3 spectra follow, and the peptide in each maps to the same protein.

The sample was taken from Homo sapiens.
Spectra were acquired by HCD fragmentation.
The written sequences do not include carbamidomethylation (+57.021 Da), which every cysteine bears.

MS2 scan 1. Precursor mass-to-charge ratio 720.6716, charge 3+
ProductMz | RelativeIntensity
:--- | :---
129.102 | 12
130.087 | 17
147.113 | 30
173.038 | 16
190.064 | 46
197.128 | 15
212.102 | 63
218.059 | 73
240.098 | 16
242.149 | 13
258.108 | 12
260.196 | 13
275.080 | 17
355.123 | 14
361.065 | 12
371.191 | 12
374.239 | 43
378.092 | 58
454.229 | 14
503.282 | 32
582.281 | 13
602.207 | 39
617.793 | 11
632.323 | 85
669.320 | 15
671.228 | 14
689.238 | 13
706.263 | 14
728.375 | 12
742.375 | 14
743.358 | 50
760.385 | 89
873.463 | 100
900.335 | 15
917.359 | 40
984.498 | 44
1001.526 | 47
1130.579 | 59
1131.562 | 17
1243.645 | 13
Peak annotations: y1 +K (147.11) | y2 +L (260.20) | y3 +N (374.24) | y4 +E (503.28) | y5 +E (632.32) | y6 +Q (760.39) | y7 +L (873.46) | y8 +Q (1001.53) | y9 +E (1130.58) | y10 +L (1243.65) | b2 +CG (218.06) | b3 +C (378.09) | b7 (706.26) | b9 +PN (917.36) | y1-H2O (129.10) | y1-NH3 (130.09) | y6-H2O (742.38) | y6-NH3 (743.36) | y8-NH3 (984.50) | b9-NH3 (900.34) | a2 (190.06) | internal PN (212.10) | internal EQ-H2O (240.10) | internal QL (242.15) | internal EQ (258.11) | internal LEQ (371.19) | internal PNLE (454.23)
Call: CGCLGASPNLEQLQEENLK
ID confidence: 0.99

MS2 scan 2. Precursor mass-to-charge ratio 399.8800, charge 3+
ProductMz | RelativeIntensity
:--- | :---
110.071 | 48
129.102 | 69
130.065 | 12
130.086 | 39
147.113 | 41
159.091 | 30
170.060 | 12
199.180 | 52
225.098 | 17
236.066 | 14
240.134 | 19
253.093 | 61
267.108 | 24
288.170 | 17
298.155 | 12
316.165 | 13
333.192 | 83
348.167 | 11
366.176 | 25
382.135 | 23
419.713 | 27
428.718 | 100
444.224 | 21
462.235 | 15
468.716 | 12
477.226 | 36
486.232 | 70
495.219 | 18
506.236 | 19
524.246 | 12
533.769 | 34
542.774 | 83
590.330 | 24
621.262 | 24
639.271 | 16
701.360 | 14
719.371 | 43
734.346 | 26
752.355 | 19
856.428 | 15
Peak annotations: y1 +K (147.11) | y2 +W (333.19) | y3 +E (462.24) | y4 +K (590.33) | y5 +E (719.37) | y6 +H (856.43) | y6²⁺ (428.72) | y7²⁺ +D (486.23) | y8²⁺ +L (542.77) | b4²⁺ (240.13) | y1-H2O (129.10) | y1-NH3 (130.09) | y2-NH3 (316.17) | y3-H2O (444.22) | y5-H2O (701.36) | y6-H2O²⁺ (419.71) | y7-H2O²⁺ (477.23) | y8-H2O²⁺ (533.77) | a2 (199.18) | internal DH-CO (225.10) | internal DH (253.09) | internal HE (267.11) | internal LDH (366.18) | internal DHE (382.14) | internal LDHE (495.22) | internal HEKE (524.25) | imm(H) (110.07) | imm(W) (159.09)
Call: LLDHEKEWK
ID confidence: 0.99

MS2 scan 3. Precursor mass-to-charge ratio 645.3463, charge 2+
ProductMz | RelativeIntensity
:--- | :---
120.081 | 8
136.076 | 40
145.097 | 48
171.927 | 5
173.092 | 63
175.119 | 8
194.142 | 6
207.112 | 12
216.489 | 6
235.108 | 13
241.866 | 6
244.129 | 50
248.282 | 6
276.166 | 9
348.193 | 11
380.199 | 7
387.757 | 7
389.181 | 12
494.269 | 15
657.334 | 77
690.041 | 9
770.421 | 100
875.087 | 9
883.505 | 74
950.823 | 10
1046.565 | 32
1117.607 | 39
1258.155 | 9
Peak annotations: y1 +R (175.12) | y2 +T (276.17) | y4 +AF (494.27) | y5 +Y (657.33) | y6 +L (770.42) | y7 +L (883.51) | y8 +Y (1046.57) | y9 +A (1117.61) | b2 +TA (173.09) | b3 +A (244.13) | b4-H2O (389.18) | a2 (145.10) | internal AY-CO (207.11) | internal AY (235.11) | internal AYL (348.19) | imm(F) (120.08) | imm(Y) (136.08)
Call: TAAYLLYAFTR
ID confidence: 0.99

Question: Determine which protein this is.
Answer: Arginine--tRNA ligase, cytoplasmic (RARS1, P54136).

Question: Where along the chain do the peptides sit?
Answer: CGCLGASPNLEQLQEENLK (32-50), TAAYLLYAFTR (530-540), LLDHEKEWK (565-573).

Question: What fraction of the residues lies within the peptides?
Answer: That is 39 of 660 residues, so 6%.